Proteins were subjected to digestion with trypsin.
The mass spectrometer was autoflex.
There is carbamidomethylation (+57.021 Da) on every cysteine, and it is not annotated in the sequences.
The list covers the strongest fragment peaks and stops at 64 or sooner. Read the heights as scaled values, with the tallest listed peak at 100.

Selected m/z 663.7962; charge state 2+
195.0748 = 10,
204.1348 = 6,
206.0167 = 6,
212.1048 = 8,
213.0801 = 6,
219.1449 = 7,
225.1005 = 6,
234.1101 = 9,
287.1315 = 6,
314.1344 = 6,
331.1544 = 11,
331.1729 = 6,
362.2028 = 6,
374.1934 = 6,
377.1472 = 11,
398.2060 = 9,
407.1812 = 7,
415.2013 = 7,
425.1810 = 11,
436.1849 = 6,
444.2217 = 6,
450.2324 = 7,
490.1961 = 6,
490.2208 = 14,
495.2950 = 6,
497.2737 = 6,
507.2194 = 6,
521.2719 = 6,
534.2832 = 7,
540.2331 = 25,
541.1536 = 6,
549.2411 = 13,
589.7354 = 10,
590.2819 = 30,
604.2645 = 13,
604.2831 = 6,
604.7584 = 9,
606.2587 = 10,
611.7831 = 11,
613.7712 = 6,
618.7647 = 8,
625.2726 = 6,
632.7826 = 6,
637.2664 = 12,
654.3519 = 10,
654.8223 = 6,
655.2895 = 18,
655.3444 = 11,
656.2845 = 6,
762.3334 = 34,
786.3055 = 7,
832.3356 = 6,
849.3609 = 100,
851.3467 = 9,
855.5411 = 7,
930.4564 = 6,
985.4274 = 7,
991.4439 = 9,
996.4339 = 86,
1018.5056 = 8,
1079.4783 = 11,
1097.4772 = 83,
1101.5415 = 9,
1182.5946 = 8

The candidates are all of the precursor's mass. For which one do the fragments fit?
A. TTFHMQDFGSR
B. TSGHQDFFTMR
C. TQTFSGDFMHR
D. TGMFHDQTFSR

Answer: C
Ion matches (b and y): 0 for A, 0 for B, 7 for C and 0 for D.

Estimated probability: 99%
Annotated peaks: 212.1048 -> b2-H2O; 314.1344 -> b3-NH3; 331.1544 -> b3; 425.1810 -> y7(2+); 540.2331 -> y9-H2O(2+); 549.2411 -> y9(2+); 590.2819 -> y4; 604.2645 -> b6-H2O; 604.7584 -> y10-NH3(2+); 762.3334 -> y6; 832.3356 -> y7-NH3; 849.3609 -> y7; 996.4339 -> y8; 1097.4772 -> y9